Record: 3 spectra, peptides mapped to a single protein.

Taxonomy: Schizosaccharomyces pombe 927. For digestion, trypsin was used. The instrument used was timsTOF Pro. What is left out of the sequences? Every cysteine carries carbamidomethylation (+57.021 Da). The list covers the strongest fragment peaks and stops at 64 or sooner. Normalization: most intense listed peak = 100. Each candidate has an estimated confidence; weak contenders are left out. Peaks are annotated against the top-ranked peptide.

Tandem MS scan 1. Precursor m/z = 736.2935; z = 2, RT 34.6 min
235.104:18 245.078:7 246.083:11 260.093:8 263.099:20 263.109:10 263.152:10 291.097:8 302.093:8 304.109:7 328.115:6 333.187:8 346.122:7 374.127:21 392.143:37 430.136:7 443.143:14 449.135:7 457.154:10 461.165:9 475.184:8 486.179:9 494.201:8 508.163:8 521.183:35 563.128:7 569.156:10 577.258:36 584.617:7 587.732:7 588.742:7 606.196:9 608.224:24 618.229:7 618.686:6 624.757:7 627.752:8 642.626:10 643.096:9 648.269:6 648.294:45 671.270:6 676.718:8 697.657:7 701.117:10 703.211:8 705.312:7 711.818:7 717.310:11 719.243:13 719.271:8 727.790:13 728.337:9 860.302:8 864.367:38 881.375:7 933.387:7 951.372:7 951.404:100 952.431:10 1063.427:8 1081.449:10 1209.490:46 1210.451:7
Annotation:
m/z 951.404: y9
m/z 1209.490: y11
m/z 648.294: y6
m/z 864.367: y8
m/z 392.143: b3
m/z 577.258: y5
m/z 521.183: b4
m/z 608.224: b5
m/z 263.099: b2
m/z 235.104: a2
m/z 719.243: b6-H2O
m/z 727.790: parent-NH3++
m/z 717.310: y7-H2O
m/z 333.187: y3
m/z 1063.427: y10-NH3
m/z 245.078: int. DE
m/z 346.122: int. EES
m/z 1210.451: b11
m/z 933.387: y9-H2O
m/z 328.115: int. EES-H2O
Match: FDEESESADEASR
Confidence: 99%

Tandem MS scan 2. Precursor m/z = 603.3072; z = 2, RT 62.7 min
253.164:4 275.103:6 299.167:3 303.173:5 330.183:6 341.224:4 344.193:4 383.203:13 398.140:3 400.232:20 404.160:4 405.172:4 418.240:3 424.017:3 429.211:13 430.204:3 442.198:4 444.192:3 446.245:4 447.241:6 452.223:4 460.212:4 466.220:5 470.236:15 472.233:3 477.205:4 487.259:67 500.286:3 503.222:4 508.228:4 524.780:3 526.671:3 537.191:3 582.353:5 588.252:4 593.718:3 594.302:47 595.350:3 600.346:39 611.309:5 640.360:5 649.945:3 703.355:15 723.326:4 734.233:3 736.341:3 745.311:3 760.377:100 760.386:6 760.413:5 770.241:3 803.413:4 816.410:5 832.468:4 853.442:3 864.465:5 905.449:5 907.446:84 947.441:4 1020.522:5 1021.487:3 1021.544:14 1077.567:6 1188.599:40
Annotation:
m/z 760.377: y6
m/z 907.446: y7
m/z 487.259: y4
m/z 594.302: parent-H2O++
m/z 600.346: y5
m/z 400.232: y3
m/z 470.236: y4-NH3
m/z 429.211: b4-NH3
m/z 383.203: y3-NH3
m/z 1077.567: y9
m/z 1020.522: y8
m/z 303.173: y2
m/z 588.252: b5-H2O
m/z 446.245: b4
m/z 299.167: b3
Match: QGIFCISPQR
Confidence: 99%

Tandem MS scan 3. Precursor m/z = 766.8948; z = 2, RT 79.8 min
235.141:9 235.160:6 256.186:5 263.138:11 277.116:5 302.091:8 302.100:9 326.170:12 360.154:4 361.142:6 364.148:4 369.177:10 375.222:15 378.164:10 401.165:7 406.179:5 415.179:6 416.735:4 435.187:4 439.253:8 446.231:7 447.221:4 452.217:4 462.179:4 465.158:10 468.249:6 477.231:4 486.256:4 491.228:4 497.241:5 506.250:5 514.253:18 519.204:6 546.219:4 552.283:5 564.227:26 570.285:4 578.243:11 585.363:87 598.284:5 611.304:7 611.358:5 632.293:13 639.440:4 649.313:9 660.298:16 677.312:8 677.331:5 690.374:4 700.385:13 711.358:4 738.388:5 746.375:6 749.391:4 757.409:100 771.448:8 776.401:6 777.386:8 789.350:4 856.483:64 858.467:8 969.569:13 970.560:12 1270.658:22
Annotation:
m/z 757.409: y7
m/z 585.363: y5
m/z 856.483: y8
m/z 564.227: b5
m/z 1270.658: y12
m/z 375.222: y3
m/z 700.385: y6
m/z 969.569: y9
m/z 326.170: int. DPL
m/z 263.138: b2
m/z 378.164: b3
m/z 369.177: int. VGDP
m/z 235.141: a2
m/z 649.313: a6
m/z 302.100: int. DGE
m/z 677.312: b6
m/z 439.253: int. PLDI
m/z 401.165: int. VDGE
m/z 415.179: int. DGEL
m/z 546.219: b5-H2O
m/z 435.187: b4
m/z 360.154: b3-H2O
Match: YVDGELVGDPLDIK
Confidence: 99%

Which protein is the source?
Probable cation-transporting ATPase C1672.11c (SPCC1672.11c, O74431).

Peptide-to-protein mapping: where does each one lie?
QGIFCISPQR (597-606), YVDGELVGDPLDIK (678-691), FDEESESADEASR (904-916).

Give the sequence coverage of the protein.
37 of 1315 residues; coverage 3%.